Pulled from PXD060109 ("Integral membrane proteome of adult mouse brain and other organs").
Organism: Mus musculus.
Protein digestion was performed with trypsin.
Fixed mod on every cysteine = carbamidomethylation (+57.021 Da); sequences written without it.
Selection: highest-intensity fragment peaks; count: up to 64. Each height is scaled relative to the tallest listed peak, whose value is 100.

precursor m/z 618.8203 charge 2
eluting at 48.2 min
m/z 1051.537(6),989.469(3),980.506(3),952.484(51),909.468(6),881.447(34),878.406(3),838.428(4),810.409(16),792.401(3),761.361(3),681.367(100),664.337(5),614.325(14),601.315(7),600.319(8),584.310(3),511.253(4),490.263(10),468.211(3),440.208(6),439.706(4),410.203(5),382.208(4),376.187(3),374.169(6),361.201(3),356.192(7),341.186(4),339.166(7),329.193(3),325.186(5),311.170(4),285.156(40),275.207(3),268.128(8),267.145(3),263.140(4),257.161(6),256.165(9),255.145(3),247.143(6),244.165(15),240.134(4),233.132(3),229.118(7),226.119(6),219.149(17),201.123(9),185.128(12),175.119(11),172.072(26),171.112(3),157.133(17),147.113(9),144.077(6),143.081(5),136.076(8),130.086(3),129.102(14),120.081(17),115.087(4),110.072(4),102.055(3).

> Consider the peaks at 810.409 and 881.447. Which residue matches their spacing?
The residue matching the gap of 71.038 is alanine (A), residue mass 71.037.

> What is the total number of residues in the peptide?
The peptide is 13 residues long.

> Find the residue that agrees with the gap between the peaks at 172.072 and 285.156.
A difference of 113.084 is observed; it matches leucine or isoleucine (L/I), residue mass 113.084.

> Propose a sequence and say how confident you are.
NGLAAEPGPTGPR (confident)

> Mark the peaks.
{"Imm-E": 102.055, "internal-AA-CO": 115.087, "internal-AA": 143.081, "a2+": 144.077, "internal-LA-CO": 157.133, "internal-GL": 171.112, "b2+": 172.072, "y1+": 175.119, "internal-LA": 185.128, "y2-NH3+": 255.145, "internal-LAA": 256.165, "a3+": 257.161, "b3-H2O+": 267.145, "b3-NH3+": 268.128, "b3+": 285.156, "y3+": 329.193, "b4-NH3+": 339.166, "y7++": 341.186, "b4+": 356.192, "b5-NH3+": 410.203, "y6+": 584.310, "y7-NH3+": 664.337, "y7+": 681.367, "y8-H2O+": 792.401, "y8+": 810.409, "y9+": 881.447, "y10+": 952.484}

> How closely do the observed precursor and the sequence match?
With a calculated m/z of 618.8202, the error comes to +0.2 ppm.

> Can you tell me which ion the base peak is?
Peak m/z 681.367 -> y7+: the last 7 residues (PGPTGPR), charge 1+.

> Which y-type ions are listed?
y1, y3, y6, y7, y8, y9 and y10.